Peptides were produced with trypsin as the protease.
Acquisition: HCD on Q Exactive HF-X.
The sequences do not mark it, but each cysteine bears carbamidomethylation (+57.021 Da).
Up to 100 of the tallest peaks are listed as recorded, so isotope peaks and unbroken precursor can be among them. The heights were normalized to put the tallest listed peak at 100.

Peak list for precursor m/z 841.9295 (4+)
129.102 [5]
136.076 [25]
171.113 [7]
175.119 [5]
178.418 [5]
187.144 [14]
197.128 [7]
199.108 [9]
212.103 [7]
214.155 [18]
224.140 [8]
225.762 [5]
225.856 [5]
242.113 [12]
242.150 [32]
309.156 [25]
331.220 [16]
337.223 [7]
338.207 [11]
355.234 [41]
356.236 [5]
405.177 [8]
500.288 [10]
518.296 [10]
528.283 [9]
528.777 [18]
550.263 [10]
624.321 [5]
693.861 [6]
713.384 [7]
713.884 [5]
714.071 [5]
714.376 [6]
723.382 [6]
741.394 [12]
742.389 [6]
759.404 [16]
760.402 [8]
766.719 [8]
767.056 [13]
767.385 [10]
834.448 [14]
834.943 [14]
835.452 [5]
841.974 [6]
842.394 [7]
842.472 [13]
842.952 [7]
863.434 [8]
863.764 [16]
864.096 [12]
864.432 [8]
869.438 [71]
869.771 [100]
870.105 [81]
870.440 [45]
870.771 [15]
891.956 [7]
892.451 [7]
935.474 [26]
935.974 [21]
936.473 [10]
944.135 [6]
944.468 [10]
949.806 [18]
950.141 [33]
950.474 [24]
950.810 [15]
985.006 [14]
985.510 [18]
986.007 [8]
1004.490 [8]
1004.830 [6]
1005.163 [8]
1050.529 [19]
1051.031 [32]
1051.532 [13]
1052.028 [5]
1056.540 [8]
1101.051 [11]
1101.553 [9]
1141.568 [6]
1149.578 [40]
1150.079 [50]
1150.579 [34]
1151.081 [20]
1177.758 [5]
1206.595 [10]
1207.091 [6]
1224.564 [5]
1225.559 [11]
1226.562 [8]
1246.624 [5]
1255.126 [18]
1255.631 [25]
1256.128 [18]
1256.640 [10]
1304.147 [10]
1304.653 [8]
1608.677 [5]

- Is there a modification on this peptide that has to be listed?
  Yes, the peptide has a diglycine remnant of ubiquitin on K19.

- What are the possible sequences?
  1. QLIYPGSPPNPTMVSDLEK[+114.0429]QPPTNTVDRR: 99%

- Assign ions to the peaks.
  imm(Y): 136.076
int PT-CO: 171.113
y(1): 175.119
int PT: 199.108
int PN: 212.103
a(2): 214.155
b(2)-H2O: 224.140
int PGS: 242.113
b(2): 242.150
int PPN: 309.156
y(2): 331.220
b(3)-H2O: 337.223
b(3)-NH3: 338.207
b(3): 355.234
b(3) isotope: 356.236
int YPGS: 405.177
b(4)-H2O: 500.288
b(4): 518.296
y(9) 2+: 528.283
int PGSPPN: 550.263
y(11) 2+: 713.384
y(11) 2+ isotope: 713.884
b(7)-H2O: 741.394
b(7): 759.404
b(7) isotope: 760.402
y(19) 3+: 766.719
y(19) 3+ isotope: 767.056
y(19) 3+ 2nd isotope: 767.385
y(13) 2+: 834.448
y(13) 2+ isotope: 834.943
y(13) 2+ 2nd isotope: 835.452
y(22) 3+: 869.438
y(22) 3+ isotope: 869.771
y(22) 3+ 2nd isotope: 870.105
y(22) 3+ 3rd isotope: 870.440
y(14) 2+: 891.956
y(14) 2+ isotope: 892.451
y(15) 2+: 935.474
y(15) 2+ isotope: 935.974
y(15) 2+ 2nd isotope: 936.473
y(25) 3+: 949.806
y(25) 3+ isotope: 950.141
y(25) 3+ 2nd isotope: 950.474
y(25) 3+ 3rd isotope: 950.810
y(16) 2+: 985.006
y(16) 2+ isotope: 985.510
y(16) 2+ 2nd isotope: 986.007
y(17) 2+: 1050.529
y(17) 2+ isotope: 1051.031
y(17) 2+ 2nd isotope: 1051.532
y(17) 2+ 3rd isotope: 1052.028
y(18) 2+: 1101.051
y(18) 2+ isotope: 1101.553
y(19) 2+: 1149.578
y(19) 2+ isotope: 1150.079
y(19) 2+ 2nd isotope: 1150.579
y(19) 2+ 3rd isotope: 1151.081
y(20) 2+: 1206.595
y(20) 2+ isotope: 1207.091
y(21)-NH3 2+: 1246.624
y(21) 2+: 1255.126
y(21) 2+ isotope: 1255.631
y(21) 2+ 2nd isotope: 1256.128
y(21) 2+ 3rd isotope: 1256.640

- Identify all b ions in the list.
  b2, b3, b4 and b7.

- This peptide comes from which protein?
  Synaptic vesicle transporter SVOP and related transporters (Major facilitator superfamily) (A0A0F7SYZ6), residues 35 to 63.